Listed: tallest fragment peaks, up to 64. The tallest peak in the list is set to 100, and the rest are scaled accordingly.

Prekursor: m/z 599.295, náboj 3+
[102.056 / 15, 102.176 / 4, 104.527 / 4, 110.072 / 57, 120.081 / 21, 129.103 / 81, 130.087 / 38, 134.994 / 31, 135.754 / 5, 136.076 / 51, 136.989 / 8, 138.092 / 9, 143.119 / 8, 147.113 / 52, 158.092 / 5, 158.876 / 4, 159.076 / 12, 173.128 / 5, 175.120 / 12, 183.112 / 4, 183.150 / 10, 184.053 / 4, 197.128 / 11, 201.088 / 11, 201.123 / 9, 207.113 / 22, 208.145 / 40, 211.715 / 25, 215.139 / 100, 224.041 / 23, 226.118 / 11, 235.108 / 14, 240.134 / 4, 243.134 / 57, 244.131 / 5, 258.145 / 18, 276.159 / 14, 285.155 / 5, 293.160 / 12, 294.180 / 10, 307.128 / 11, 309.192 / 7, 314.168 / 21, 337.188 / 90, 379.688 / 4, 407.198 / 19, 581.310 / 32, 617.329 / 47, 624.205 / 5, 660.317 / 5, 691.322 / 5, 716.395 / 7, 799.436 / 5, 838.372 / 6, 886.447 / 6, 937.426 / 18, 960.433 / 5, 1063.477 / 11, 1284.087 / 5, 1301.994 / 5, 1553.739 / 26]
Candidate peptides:
* LEAYAEEHHVPIMEK - 99%
PTMs: none
Peaks accounted for:
147.113  y1
276.159  y2
407.198  y3
617.329  y5
716.395  y6
660.317  y11 2+
1553.739  y13
243.134  b2
314.168  b3
129.103  y1-H2O
130.087  y1-NH3
258.145  y2-H2O
215.139  a2
197.128  int VP
201.088  int EA
207.113  int AY-CO
235.108  int AY
102.056  imm E
110.072  imm H
136.076  imm Y

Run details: Taxonomy: Bacillus subtilis subsp. subtilis str. 168. Conditions of this sample: strain: 168. Enzyme: trypsin. Mass spectrometer used: Q Exactive.